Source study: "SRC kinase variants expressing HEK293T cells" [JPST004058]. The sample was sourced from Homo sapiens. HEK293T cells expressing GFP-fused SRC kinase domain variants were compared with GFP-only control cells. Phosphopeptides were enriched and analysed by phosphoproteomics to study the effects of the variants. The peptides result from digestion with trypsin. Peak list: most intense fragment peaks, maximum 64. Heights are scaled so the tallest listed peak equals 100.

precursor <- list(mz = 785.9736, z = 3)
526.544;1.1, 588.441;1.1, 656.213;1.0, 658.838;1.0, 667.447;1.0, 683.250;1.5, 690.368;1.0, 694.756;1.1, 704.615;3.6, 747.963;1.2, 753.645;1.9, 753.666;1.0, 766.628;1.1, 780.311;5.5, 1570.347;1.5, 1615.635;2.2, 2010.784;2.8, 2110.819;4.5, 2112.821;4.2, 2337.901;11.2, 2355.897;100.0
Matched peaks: [(683.250, "y9 2+"), (704.615, "y15 3+"), (1615.635, "y11"), (2010.784, "y14"), (2355.897, "precursor")]
What it could be:
#1 EDTEEHHLRDY[+79.9663]FEQY[+79.9663]GK: 0.60
Measured neutral mass: 2354.899 Da